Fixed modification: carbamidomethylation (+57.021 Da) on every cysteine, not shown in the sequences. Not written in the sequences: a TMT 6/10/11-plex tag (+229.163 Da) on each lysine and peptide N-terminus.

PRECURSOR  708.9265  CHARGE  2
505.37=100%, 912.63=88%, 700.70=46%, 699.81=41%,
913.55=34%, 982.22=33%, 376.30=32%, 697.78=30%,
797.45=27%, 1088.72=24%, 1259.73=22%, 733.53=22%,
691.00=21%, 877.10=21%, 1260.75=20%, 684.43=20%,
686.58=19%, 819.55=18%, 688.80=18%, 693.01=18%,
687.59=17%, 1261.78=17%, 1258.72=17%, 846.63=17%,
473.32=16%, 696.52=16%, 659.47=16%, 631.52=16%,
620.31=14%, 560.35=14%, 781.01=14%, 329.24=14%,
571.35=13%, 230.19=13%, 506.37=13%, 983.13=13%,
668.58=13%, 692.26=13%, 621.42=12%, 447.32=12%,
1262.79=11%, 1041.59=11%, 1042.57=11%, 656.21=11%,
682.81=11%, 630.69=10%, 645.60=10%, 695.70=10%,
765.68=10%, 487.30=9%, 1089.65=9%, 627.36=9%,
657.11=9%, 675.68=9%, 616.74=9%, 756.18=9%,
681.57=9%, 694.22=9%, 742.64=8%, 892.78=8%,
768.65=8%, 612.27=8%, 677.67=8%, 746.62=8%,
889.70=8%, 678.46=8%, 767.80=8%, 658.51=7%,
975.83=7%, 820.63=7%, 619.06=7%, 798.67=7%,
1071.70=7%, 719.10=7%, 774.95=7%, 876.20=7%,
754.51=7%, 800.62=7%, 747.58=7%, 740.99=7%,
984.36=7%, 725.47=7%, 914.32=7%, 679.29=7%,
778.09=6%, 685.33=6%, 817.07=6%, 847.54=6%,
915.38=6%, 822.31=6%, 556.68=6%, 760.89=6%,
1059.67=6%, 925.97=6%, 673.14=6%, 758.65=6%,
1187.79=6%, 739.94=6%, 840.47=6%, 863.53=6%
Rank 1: VNQLLDEK
Confidence: 0.99
Other contenders: none found
Modifications: only the fixed ones
Calculated mass: 1415.8390 Da
Mass error: -0.4 ppm
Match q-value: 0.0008
From protein: Collagen alpha-1(XIII) chain (COL13A1, Q5TAT6)
Position in protein: 92-99
Taxon: Homo sapiens
Neutral mass: 1415.838 Da
Order not shown by the fragments: N2-Q3
Ions assigned:
y1+: 376.30
y2+: 505.37
y3+: 620.31
y4+: 733.53
y5+: 846.63
y7+: 1088.72
b1+: 329.24
b3+: 571.35
b4+: 684.43
b5+: 797.45
b6+: 912.63
b7+: 1041.59
y7-NH3+: 1071.70
precursor-H2O++: 699.81
y2+ isotope: 506.37
b4+ isotope: 685.33
y5+ isotope: 847.54
b6+ isotope: 913.55
y7+ isotope: 1089.65

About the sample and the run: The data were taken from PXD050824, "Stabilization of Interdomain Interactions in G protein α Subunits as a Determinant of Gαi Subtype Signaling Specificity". The biological material was derived from Homo sapiens. Proteolytic enzyme: trypsin. How were the spectra acquired? On Orbitrap Fusion, using CID. Fragments were measured at unit resolution, so match them within 0.5 m/z.